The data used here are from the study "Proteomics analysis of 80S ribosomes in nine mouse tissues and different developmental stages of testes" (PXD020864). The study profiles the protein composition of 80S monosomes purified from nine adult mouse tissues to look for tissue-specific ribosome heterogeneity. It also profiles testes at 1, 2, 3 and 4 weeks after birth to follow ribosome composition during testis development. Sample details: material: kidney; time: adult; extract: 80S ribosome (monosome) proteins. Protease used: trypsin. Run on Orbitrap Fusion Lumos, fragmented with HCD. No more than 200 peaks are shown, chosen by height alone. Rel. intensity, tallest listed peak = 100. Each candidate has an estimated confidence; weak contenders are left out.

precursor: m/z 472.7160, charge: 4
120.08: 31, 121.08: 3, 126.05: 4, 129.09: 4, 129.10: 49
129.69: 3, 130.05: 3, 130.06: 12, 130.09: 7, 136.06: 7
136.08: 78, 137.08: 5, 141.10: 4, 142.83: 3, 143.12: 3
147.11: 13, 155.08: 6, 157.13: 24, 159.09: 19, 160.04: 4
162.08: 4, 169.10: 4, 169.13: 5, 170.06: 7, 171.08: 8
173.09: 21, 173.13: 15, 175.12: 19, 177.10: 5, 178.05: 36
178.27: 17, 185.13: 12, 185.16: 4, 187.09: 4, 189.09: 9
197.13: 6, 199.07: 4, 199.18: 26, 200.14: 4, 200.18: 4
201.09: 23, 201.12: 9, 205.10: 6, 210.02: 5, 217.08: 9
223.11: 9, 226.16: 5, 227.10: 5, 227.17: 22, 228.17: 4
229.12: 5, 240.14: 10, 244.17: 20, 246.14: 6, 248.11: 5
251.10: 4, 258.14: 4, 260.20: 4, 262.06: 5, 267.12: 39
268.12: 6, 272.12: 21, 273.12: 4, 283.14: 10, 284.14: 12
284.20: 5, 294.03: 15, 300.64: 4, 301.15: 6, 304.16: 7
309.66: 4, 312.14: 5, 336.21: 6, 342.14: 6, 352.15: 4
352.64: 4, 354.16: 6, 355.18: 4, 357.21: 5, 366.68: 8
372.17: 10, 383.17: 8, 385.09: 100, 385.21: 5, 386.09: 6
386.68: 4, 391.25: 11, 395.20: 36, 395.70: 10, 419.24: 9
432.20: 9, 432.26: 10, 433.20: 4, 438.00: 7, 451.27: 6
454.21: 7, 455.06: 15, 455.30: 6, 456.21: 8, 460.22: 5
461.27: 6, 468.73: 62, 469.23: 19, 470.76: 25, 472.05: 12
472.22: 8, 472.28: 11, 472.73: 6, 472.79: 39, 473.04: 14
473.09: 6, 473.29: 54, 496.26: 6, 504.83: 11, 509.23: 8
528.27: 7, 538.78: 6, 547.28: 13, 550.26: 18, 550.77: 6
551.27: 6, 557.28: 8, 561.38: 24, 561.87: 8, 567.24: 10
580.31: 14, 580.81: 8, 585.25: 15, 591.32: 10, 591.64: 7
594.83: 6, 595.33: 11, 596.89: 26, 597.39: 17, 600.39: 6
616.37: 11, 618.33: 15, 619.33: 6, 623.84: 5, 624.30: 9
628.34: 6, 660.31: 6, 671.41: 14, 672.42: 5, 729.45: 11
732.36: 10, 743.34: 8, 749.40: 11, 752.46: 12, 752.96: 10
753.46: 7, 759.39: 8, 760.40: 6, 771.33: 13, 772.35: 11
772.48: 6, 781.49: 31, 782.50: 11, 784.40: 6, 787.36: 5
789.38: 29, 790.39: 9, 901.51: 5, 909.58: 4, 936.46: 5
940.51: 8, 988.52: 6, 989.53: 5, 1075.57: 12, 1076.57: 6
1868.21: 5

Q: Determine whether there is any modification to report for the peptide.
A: No.

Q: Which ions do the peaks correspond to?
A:
- 120.08: imm. F
- 121.08: imm. F 13C
- 136.08: imm. Y
- 137.08: imm. Y 13C
- 159.09: imm. W
- 175.12: y1
- 189.09: a2
- 199.07: b2-H2O
- 217.08: b2
- 301.15: y5-NH3^2+
- 304.16: y2
- 309.66: y5^2+
- 366.68: y6^2+
- 386.68: y7-NH3^2+
- 395.20: y7^2+
- 395.70: y7^2+ 13C
- 432.26: y3
- 456.21: b4-H2O
- 460.22: y8-NH3^2+
- 468.73: y8^2+
- 469.23: y8^2+ 13C
- 547.28: y4
- 550.26: y9^2+
- 550.77: y9^2+ 13C
- 585.25: b5-H2O
- 618.33: y5
- 619.33: y5 13C
- 732.36: y6
- 771.33: b6-H2O
- 772.35: y7-NH3
- 789.38: y7
- 790.39: y7 13C
- 936.46: y8

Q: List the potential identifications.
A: ESEKEWYFGNADKER
ID confidence: 0.99